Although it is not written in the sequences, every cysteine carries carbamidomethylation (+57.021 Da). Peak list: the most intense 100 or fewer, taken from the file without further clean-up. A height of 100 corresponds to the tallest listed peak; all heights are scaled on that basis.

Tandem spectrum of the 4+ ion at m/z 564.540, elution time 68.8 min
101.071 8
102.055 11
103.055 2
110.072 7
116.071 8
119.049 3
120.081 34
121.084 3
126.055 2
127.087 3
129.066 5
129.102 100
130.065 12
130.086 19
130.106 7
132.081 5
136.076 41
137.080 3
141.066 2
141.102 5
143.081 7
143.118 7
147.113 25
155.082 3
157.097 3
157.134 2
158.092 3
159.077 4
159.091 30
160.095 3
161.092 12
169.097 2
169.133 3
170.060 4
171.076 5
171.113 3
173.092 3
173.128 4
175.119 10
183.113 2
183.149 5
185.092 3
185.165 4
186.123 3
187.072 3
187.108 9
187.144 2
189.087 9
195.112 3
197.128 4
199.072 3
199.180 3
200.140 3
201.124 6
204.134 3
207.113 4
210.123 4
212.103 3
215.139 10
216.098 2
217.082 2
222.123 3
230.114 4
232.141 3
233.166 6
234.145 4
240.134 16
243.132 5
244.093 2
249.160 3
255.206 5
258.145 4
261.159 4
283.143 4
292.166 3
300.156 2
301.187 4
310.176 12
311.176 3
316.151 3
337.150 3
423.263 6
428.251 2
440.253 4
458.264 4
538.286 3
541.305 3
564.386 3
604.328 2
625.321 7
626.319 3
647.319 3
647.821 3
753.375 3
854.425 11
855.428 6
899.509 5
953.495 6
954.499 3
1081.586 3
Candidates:
- TSEKLGEWNEKVTQSDLYK (probable, 90%)
Stretches of unproven order: T1-S2, E3-E10
Interpreted peaks: 101.071 Imm-Q | 102.055 Imm-E | 129.102 y1-H2O | 130.086 y1-NH3 | 130.106 y1-H2O 13C | 136.076 Imm-Y | 137.080 Imm-Y 13C | 147.113 y1 | 159.091 Imm-W | 160.095 Imm-W 13C | 161.092 a2 | 171.076 b2-H2O | 189.087 b2 | 292.166 y2-H2O | 300.156 b6-NH3++ | 310.176 y2 | 311.176 y2 13C | 316.151 internal SDL | 423.263 y3 | 428.251 internal EKLG | 458.264 internal SEKL | 538.286 y4 | 541.305 y9++ | 625.321 y5 | 626.319 y5 13C | 753.375 y6 | 854.425 y7 | 855.428 y7 13C | 953.495 y8 | 954.499 y8 13C | 1081.586 y9

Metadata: The analysed material came from Homo sapiens. Sample conditions: strain: HUVEC (primary human umbilical vein endothelial cells); material: endothelial cells; extract: cytoplasmic protein fraction; treatment: untreated control; method: Q Exactive, data-dependent acquisition, label-free. The digest was prepared with trypsin. Fragmentation: HCD.